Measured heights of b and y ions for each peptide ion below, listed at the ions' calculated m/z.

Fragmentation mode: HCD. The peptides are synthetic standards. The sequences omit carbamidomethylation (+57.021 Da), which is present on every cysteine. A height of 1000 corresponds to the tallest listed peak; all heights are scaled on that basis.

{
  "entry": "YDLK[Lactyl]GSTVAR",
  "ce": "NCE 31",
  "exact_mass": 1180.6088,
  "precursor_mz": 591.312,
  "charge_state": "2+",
  "peakList": [[175.119, 132, "y1"], [246.156, 55, "y2"], [279.098, 276, "b2"], [345.224, 14, "y3"], [392.182, 74, "b3"], [395.725, 94, "y7^2"], [419.203, 2, "b7^2"], [446.272, 37, "y4"], [452.267, 72, "y8^2"], [533.304, 99, "y5"], [590.326, 1000, "y6"], [592.298, 206, "b4"], [790.442, 328, "y7"], [837.399, 8, "b7"], [903.526, 147, "y8"], [1007.504, 2, "b9"], [1018.553, 76, "y9"]]
}

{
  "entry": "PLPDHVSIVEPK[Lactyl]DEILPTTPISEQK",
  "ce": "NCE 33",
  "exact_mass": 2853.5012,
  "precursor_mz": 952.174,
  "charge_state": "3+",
  "peakList": [[147.113, 28, "y1"], [211.144, 76, "b2"], [275.171, 42, "y2"], [351.195, 12, "y6^2"], [404.214, 22, "y3"], [430.237, 11, "b8^2"], [491.246, 151, "y4"], [500.769, 74, "y9^2"], [544.293, 20, "b10^2"], [560.283, 61, "b5"], [659.351, 159, "b6"], [701.383, 417, "y6"], [746.383, 91, "b7"], [750.391, 42, "b13^2"], [802.430, 108, "y7"], [814.912, 72, "b14^2"], [859.467, 128, "b8"], [871.454, 28, "b15^2"], [884.472, 22, "y15^2"], [903.478, 90, "y8"], [958.536, 208, "b9"], [1000.531, 1000, "y9"], [1087.578, 559, "b10"], [1113.615, 260, "y10"], [1184.631, 15, "b11"], [1226.699, 53, "y11"], [1355.742, 22, "y12"], [1384.747, 42, "b12"], [1470.769, 54, "y13"], [1499.774, 19, "b13"], [1628.817, 39, "b14"], [1741.901, 33, "b15"], [1854.985, 16, "b16"]]
}

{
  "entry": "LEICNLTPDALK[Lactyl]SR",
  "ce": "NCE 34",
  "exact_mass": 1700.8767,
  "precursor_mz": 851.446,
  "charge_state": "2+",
  "peakList": [[175.119, 92, "y1"], [243.134, 338, "b2"], [262.151, 47, "y2"], [356.218, 68, "b3"], [429.738, 10, "y7^2"], [462.267, 53, "y3"], [480.261, 4, "y8^2"], [575.351, 39, "y4"], [646.388, 297, "y5"], [761.415, 41, "y6"], [858.468, 1000, "y7"], [959.516, 612, "y8"], [1072.600, 218, "y9"], [1186.643, 249, "y10"]]
}

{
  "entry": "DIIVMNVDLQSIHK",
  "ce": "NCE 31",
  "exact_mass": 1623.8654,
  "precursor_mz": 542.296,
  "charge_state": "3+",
  "peakList": [[147.113, 261, "y1"], [229.118, 1000, "b2"], [284.172, 479, "y2"], [397.256, 123, "y3"], [470.267, 136, "y8^2"], [484.288, 311, "y4"], [527.288, 202, "y9^2"], [572.311, 7, "b5"], [592.808, 145, "y10^2"], [612.346, 170, "y5"], [642.342, 129, "y11^2"], [698.884, 106, "y12^2"], [725.430, 230, "y6"], [739.887, 17, "b13^2"], [840.457, 589, "y7"], [939.526, 166, "y8"], [1053.569, 105, "y9"], [1184.609, 379, "y10"]]
}

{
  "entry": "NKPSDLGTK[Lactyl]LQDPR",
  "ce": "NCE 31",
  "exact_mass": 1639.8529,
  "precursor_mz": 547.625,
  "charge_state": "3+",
  "peakList": [[136.589, 2, "y2^2"], [175.119, 63, "y1"], [214.119, 3, "b4^2"], [243.145, 66, "b2"], [258.132, 15, "y4^2"], [271.632, 2, "b5^2"], [272.172, 1000, "y2"], [314.674, 5, "y5^2"], [356.685, 3, "b7^2"], [387.199, 31, "y3"], [407.209, 2, "b8^2"], [414.732, 7, "y6^2"], [427.230, 6, "b4"], [465.256, 5, "y7^2"], [507.267, 9, "b9^2"], [515.257, 117, "y4"], [542.257, 50, "b5"], [550.309, 3, "y9^2"], [628.341, 176, "y5"], [651.338, 1, "y11^2"], [655.341, 27, "b6"], [685.352, 4, "b12^2"], [699.865, 15, "y12^2"], [712.362, 41, "b7"], [733.878, 3, "b13^2"], [813.410, 50, "b8"], [828.457, 60, "y6"], [929.505, 13, "y7"], [986.527, 20, "y8"], [1013.526, 42, "b9"], [1099.611, 2, "y9"], [1126.610, 12, "b10"], [1214.638, 4, "y10"], [1301.670, 1, "y11"]]
}